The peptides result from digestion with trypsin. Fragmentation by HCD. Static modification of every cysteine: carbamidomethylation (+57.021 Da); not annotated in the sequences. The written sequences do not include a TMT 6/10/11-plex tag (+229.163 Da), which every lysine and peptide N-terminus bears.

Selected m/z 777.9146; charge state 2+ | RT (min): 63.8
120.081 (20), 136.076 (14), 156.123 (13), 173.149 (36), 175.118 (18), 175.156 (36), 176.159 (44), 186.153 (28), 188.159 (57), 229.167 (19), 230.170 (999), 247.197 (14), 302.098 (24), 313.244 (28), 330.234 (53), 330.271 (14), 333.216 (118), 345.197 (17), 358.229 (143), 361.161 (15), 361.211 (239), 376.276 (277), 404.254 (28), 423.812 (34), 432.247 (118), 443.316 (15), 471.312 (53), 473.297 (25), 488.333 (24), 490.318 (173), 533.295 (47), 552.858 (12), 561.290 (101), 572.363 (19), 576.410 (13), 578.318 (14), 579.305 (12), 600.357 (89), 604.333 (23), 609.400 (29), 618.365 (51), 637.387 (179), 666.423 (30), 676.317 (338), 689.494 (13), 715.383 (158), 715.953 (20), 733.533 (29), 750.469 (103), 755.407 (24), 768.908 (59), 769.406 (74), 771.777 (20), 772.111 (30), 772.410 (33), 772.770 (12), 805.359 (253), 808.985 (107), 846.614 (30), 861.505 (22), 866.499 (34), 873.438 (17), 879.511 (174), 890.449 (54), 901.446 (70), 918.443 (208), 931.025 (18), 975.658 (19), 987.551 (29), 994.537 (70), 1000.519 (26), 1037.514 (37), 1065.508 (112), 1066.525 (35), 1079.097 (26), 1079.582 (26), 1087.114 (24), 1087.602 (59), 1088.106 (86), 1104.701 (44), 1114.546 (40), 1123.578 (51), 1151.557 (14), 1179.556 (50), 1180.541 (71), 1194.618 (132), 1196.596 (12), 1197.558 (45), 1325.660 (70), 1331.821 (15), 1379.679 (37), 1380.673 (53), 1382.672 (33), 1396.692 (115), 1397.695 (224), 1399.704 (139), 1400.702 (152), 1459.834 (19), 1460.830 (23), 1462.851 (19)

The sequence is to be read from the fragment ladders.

The uncharged mass of the precursor at m/z 777.9146 (2+) is 1553.815 Da.

y series, C-terminal end first, starting from the mass of water plus a proton (19.018):
y1 376.276: +357.258 = K(+229.16)
y2 490.318: +114.042 = N
y3 637.387: +147.069 = F
y4 750.469: +113.082 = L/I
y5 879.511: +129.042 = E
y6 994.537: +115.026 = D
y7 1123.578: +129.041 = E
y8 1194.618: +71.040 = A
Between the last y ion and the whole peptide (MH+): 360.20 = M with the terminal +229.16

b ladder (N-terminus first), start = proton (1.007):
b1 361.211: +360.204 = M with the terminal +229.16
b2 432.247: +71.036 = A
b3 561.290: +129.043 = E
b4 676.317: +115.027 = D
b5 805.359: +129.042 = E
b6 918.443: +113.084 = L/I
b7 1065.508: +147.065 = F
b8 1179.556: +114.048 = N
Taking water and the last b ion from MH+ leaves 357.26 = K(+229.16)

The matched peptide is MAEDELFNK, calculated mass 1553.817 Da. The masses do not tell L from I, so that choice is not read from the ladders.

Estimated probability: 99%
Fragment assignments:
120.081,imm F
230.170,intact tag
333.216,a1
361.211,b1
376.276,y1
404.254,a2
432.247,b2
490.318,y2
533.295,a3
561.290,b3
637.387,y3
676.317,b4
750.469,y4
768.908,precursor-H2O²⁺
769.406,precursor-NH3²⁺
805.359,b5
861.505,y5-H2O
879.511,y5
890.449,a6
918.443,b6
994.537,y6
1037.514,a7
1065.508,b7
1123.578,y7
1151.557,a8
1179.556,b8
1194.618,y8